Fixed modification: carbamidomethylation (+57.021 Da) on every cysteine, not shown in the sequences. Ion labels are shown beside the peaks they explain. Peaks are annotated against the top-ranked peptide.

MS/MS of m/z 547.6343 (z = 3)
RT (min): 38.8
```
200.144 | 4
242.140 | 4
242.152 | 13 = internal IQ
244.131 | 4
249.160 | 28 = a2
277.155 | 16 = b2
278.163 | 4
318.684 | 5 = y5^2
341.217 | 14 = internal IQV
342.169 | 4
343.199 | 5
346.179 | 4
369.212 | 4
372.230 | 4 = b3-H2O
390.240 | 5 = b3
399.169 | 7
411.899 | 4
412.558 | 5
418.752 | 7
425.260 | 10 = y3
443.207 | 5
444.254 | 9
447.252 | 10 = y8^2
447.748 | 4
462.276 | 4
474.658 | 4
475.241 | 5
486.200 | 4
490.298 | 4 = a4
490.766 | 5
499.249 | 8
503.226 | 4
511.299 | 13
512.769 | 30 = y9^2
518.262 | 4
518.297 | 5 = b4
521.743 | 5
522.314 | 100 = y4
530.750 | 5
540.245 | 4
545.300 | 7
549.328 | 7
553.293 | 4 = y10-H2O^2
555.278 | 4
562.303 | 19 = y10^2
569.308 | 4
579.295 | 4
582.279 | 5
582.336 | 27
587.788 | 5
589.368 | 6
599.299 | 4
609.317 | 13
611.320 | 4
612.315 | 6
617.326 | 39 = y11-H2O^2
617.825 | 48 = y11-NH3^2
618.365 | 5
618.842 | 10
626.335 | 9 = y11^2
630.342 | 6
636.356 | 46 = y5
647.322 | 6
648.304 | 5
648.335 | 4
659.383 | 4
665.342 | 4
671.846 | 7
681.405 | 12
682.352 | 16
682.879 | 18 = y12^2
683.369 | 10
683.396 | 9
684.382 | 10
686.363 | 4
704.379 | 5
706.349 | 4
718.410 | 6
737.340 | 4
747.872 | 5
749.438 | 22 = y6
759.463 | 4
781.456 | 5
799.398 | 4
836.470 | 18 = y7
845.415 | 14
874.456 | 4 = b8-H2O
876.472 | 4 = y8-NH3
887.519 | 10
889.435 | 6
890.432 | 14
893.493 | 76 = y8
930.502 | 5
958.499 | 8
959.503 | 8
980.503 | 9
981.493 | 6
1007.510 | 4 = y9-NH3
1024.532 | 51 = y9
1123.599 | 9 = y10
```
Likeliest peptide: YIIQVMGSLNPHLR, near certain, 99%
Elemental formula: C74H121N21O19S
Mass error: -3.5 ppm
Share of listed intensity explained: 57%
Observed mass: 1639.881 Da
Residues the ladder does not order: Y1-I2, H12-R14

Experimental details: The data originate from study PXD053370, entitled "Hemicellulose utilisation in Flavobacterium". Sample species: Flavobacterium sp. F52. Sample details: material: whole cells; medium: minimal A medium with glucose. Digest: trypsin. Measurements were performed with Orbitrap Fusion as the instrument.